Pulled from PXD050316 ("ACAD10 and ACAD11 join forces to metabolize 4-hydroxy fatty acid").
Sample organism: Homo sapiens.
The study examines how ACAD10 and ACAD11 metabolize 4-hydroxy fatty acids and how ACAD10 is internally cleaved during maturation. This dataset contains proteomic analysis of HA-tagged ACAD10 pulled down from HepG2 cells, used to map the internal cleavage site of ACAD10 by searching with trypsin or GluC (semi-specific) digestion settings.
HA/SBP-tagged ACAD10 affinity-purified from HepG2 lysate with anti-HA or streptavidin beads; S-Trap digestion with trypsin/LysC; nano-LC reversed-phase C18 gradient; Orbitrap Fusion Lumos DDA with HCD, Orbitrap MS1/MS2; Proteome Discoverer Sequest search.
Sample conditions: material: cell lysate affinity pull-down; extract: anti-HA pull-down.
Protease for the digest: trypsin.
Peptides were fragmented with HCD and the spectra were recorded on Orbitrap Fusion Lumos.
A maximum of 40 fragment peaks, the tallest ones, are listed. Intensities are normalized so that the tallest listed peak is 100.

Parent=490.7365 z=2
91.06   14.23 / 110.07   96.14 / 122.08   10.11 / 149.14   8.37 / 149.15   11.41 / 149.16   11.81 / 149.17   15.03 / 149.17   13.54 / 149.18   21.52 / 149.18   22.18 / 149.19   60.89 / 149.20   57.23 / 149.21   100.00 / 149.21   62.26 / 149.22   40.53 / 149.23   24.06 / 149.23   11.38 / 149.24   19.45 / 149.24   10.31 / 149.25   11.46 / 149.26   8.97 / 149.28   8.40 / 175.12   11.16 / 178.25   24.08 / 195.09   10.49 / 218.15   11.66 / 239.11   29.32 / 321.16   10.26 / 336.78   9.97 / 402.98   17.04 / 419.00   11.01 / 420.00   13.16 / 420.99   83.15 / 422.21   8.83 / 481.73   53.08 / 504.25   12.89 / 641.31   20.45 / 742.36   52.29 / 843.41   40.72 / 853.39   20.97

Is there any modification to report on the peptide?
No, nothing to report.

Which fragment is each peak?
110.07 imm. H | 481.73 parent-H2O^2 | 742.36 y6 | 843.41 y7 | 239.11 b2 | 641.31 y5 | 504.25 y4 | 175.12 y1 | 321.16 y5^2 | 422.21 y7^2

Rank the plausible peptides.
1. HTTHNQSR (confidence 99%)

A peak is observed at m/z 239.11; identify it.
At m/z 239.11: b2, corresponding to the first 2 residues (HT), charge 1+.

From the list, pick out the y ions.
y1, y4, y5, y6 and y7.